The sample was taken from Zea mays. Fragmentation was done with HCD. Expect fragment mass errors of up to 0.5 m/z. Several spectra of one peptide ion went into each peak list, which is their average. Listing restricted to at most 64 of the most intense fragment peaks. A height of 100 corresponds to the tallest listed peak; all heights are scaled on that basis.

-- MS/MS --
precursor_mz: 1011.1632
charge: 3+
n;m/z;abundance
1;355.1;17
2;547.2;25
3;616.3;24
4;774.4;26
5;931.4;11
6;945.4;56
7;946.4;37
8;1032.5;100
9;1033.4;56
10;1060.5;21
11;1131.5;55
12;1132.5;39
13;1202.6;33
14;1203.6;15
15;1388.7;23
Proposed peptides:
1) DAM[+15.9949]NNASQVLGDISVLGQAVSGNGGLNGSAAK	60%
Peak identities: y6 (547.2) | b6-NH3 (616.3) | y9 (774.4) | y11 (945.4) | y11 M+1 (946.4) | y12 (1032.5) | y12 M+1 (1033.4) | b10 (1060.5) | y13 (1131.5) | y13 M+1 (1132.5) | y14 (1202.6) | y14 M+1 (1203.6)